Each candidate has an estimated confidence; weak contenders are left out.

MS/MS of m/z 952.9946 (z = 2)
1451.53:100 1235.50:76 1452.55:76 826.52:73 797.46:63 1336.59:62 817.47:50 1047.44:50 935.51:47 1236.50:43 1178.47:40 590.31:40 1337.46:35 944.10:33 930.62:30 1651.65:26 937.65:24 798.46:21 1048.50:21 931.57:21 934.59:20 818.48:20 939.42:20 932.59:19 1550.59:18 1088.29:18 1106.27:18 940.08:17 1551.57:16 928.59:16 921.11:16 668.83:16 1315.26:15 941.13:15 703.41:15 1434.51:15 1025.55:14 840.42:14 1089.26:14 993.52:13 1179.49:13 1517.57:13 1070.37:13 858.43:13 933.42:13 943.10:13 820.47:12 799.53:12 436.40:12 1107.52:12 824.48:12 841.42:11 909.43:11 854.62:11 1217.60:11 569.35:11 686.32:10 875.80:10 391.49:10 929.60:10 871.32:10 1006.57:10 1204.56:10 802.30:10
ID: GPVTVDTGMVMNISDLKK (0.99)
Elemental formula: C81H141N21O27S2; Calculated monoisotopic mass: 1903.9747 Da; Precursor mass error: -0.0 ppm; Matched intensity: 63%; Bonds covered: 12 of 17; From protein: 6-pyruvoyltetrahydropterin synthase (BEMITA_LOCUS11838, A0A9P0F5Z7); Taxon: Bemisia tabaci; Residues whose order the peaks leave open: G1-P2, V10-M11, S14-D15, L16-K18
Explained peaks:
569.35	b6
590.31	y5
668.83	y12^2
686.32	y6-17
703.41	y6
817.47	y7
818.48	y7 iso1
826.52	y15^2
858.43	b9
875.80	y16^2
939.42	b10-18
944.10	precursor-18^2
1047.44	y9
1048.50	y9 iso1
1070.37	b11-18
1088.29	b11
1089.26	b11 iso1
1178.47	y10
1179.49	y10 iso1
1217.60	y11-18
1235.50	y11
1236.50	y11 iso1
1336.59	y12
1337.46	y12 iso1
1434.51	y13-17
1451.53	y13
1452.55	y13 iso1
1517.57	b15
1550.59	y14
1551.57	y14 iso1
1651.65	y15

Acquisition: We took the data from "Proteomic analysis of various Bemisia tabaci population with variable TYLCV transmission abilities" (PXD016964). The sample was obtained from Bemisia tabaci. Sample conditions: material: whole adult insects; medium: cotton seedlings. The digestion used trypsin. Instrument used: LTQ Orbitrap Velos. Fragment masses are of low resolution, good to about 0.5 m/z.